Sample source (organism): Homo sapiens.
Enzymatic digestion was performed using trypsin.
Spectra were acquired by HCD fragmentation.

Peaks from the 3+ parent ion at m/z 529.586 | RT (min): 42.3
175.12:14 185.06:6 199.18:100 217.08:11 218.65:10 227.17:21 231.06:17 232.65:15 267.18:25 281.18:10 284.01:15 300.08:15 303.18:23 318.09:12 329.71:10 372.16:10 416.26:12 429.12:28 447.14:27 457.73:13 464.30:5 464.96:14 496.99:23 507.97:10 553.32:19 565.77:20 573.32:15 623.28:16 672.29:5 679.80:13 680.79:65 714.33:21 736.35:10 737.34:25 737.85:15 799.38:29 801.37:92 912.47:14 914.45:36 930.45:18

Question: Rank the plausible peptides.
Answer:
#1 LLDDSEISC(cam)HIQ(deam)R [99%]

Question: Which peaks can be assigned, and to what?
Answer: {"y1": 175.12, "a2": 199.18, "internal SE": 217.08, "b2": 227.17, "internal DD": 231.06, "internal DDS-H2O": 300.08, "internal DDS": 318.09, "internal DDSE": 447.14, "y7^2+": 457.73, "y9^2+": 565.77, "y10^2+": 623.28, "y11^2+": 680.79, "y5": 714.33, "y12^2+": 737.34, "y6": 801.37, "y7": 914.45}